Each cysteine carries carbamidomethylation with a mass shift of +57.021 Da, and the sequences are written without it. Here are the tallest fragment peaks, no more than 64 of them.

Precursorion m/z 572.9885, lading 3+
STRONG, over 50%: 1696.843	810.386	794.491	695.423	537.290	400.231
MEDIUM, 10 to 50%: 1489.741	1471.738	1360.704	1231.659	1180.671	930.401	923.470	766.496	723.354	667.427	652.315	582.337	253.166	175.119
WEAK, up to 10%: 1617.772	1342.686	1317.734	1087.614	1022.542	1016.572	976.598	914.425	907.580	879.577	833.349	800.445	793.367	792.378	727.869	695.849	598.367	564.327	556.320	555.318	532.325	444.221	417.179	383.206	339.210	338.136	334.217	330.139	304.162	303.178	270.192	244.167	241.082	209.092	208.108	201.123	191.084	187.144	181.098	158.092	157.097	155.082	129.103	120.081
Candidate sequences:
* IRPGGTLVISADHPGAR (99%)
Chemical formula: C74H125N25O22
Calculated mass: 1715.9431 Da
Precursor error: +0.3 ppm
Bond coverage: 11 of 16
Neutral mass: 1715.944 Da
Peaks accounted for: 155.082 = internal-PG | 158.092 = y1-NH3 | 175.119 = y1 | 201.123 = internal-IS | 253.166 = b2-NH3 | 270.192 = b2 | 303.178 = y3 | 339.210 = b7-H2O(2+) | 383.206 = y4-NH3 | 400.231 = y4 | 537.290 = y5 | 564.327 = b6-H2O | 582.337 = b6 | 652.315 = y6 | 667.427 = a7 | 695.423 = b7 | 723.354 = y7 | 766.496 = a8 | 792.378 = y8-H2O | 793.367 = y8-NH3 | 794.491 = b8 | 810.386 = y8 | 879.577 = a9 | 907.580 = b9 | 923.470 = y9 | 976.598 = b10-H2O | 1022.542 = y10 | 1180.671 = b12 | 1317.734 = b13

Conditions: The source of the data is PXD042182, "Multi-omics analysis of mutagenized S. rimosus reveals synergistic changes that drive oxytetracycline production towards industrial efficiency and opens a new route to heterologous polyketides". Organism of origin: Streptomyces rimosus subsp. rimosus. Conditions of this sample: material: cells. The protease used was trypsin. MS instrument: Q Exactive HF. These are deconvoluted peaks, so an ion of higher charge, the precursor included, can appear at its 1+ m/z.